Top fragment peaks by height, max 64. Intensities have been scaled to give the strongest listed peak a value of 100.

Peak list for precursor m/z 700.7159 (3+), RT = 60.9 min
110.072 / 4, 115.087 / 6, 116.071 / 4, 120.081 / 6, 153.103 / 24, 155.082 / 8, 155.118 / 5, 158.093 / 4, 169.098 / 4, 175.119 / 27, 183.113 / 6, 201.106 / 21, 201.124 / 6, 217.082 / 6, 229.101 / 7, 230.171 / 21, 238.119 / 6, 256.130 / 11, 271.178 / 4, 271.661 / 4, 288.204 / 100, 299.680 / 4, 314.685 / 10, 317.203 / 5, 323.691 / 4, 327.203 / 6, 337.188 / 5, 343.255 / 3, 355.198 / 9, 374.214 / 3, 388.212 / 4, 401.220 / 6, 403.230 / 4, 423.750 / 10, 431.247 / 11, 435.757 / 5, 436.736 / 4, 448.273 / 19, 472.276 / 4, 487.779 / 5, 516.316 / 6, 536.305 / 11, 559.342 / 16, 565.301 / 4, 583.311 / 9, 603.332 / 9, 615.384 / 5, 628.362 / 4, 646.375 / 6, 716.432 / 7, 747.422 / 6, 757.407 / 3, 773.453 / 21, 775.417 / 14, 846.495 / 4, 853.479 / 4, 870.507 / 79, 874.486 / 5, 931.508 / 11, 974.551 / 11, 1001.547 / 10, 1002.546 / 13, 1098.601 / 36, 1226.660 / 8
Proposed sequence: SNK(tmt)SEVGAPMPGTVIDIR
Confidence: 0.99
Theoretical neutral mass: 2099.1248 Da
Mass error: +0.5 ppm
Share of listed intensity explained: 78%
Bonds covered: 15 of 17
Precursor neutral mass: 2099.126 Da
Assigned peaks: y1 +R (175.12); y2 +I (288.20); y3 +D (403.23); y4 +I (516.32); y5 +V (615.38); y6 +T (716.43); y7 +G (773.45); y8 +P (870.51); y8(2+) (435.76); y9 +M (1001.55); y10 +P (1098.60); y12 +GA (1226.66); b3 +SNK(tmt) (559.34); b4 +S (646.38); b4(2+) (323.69); b5 +E (775.42); b5(2+) (388.21); b6 +V (874.49); b7 +G (931.51); b8 +A (1002.55); y1-NH3 (158.09); y2-NH3 (271.18); y5-NH3(2+) (299.68); y8-NH3 (853.48); b3-NH3(2+) (271.66); b4-H2O (628.36); b4-H2O(2+) (314.69); b5-H2O (757.41); a5 (747.42); a6 (846.50); a8 (974.55); internal-PG (155.08); internal-AP (169.10); internal-TV-H2O (183.11); internal-PM-CO (201.11); internal-TV (201.12); internal-SE (217.08); internal-PM (229.10); internal-PGT-H2O (238.12); internal-PGT (256.13); internal-PGTV (355.20); internal-PGTVID (583.31); intact tag (230.17)

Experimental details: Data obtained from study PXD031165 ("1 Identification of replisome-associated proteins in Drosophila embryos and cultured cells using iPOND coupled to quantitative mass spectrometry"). Sample organism: Drosophila melanogaster. Sample details: extract: iPOND streptavidin pull-down of EdU-labelled nascent chromatin; multiplexed conditions: EdU pulse and thymidine chase replicates. The proteins underwent trypsin digestion. The method of fragmentation was HCD.